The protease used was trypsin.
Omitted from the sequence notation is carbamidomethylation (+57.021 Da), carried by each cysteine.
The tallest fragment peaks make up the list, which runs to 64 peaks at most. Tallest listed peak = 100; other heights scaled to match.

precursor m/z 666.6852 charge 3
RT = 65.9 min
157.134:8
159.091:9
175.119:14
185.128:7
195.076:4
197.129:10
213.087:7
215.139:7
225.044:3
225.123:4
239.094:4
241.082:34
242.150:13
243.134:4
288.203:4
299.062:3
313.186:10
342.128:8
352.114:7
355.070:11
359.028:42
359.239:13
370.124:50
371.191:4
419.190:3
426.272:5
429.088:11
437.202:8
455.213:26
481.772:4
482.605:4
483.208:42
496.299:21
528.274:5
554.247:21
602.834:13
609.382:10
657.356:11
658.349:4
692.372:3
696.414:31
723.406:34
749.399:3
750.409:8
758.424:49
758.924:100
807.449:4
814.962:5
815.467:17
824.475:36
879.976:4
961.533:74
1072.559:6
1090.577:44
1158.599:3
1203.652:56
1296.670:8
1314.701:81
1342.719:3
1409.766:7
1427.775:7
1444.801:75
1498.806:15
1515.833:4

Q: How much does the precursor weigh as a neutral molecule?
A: The m/z less the proton mass (1.00728), all multiplied by 3, is 1997.034 Da.

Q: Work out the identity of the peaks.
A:
y11-NH3: 1314.70
y12: 1444.80
y8: 961.53
y10: 1203.65
b3: 370.12
y13++: 758.42
y9: 1090.58
b4: 483.21
y7: 824.48
b2: 241.08
y6: 696.41
a4: 455.21
y4: 496.30
b5: 554.25
y13-NH3: 1498.81
y1: 175.12
y3: 359.24
internal LQ: 242.15
y11-H2O++: 657.36
y5: 609.38
internal ALQ: 313.19
internal IA-CO: 157.13
a3: 342.13
y12-NH3: 1427.78
internal IA: 185.13
b3-H2O: 352.11
internal EI-CO: 215.14
a2: 213.09
y9-H2O: 1072.56
y14++: 814.96
internal IALQ: 426.27
y2: 288.20
y7-NH3: 807.45
y13: 1515.83
internal EI: 243.13
internal EI-H2O: 225.12
internal QLE: 371.19

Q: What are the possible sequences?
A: [Gln->pyro-Glu]-QEEIALQLEHQSLHALR [high]